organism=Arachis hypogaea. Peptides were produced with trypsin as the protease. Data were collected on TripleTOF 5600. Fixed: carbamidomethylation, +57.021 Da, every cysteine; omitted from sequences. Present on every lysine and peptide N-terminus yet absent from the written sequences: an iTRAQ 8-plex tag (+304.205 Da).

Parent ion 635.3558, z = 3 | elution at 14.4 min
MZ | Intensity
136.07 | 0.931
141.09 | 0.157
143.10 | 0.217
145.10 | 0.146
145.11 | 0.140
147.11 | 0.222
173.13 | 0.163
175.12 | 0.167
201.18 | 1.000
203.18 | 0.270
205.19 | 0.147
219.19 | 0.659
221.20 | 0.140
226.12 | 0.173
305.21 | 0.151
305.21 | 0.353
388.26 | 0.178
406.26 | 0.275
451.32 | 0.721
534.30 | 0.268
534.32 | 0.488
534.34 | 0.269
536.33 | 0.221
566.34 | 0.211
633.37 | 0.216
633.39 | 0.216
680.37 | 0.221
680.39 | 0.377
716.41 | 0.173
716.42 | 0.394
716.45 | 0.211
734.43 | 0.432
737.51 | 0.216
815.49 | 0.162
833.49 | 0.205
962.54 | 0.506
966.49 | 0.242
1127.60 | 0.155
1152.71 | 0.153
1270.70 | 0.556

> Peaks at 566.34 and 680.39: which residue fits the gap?
Delta = 114.05; match: asparagine (N) (residue mass 114.04).

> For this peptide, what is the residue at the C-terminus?
K, lysine.

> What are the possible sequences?
TQVTVEYVNDK
Reliability: confident

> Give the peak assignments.
451.32: y(1)+ | 566.34: y(2)+ | 680.39: y(3)+ | 406.26: b(1)+ | 534.32: b(2)+ | 633.39: b(3)+ | 734.43: b(4)+ | 962.54: b(6)+ | 716.42: b(4)-H2O+ | 815.49: b(5)-H2O+ | 136.07: imm Y | 305.21: cleaved tag

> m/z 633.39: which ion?
The ion observed at m/z 633.39 is b(3)+. It represents the first 3 residues (TQV), charge 1+.

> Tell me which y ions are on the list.
y1, y2 and y3.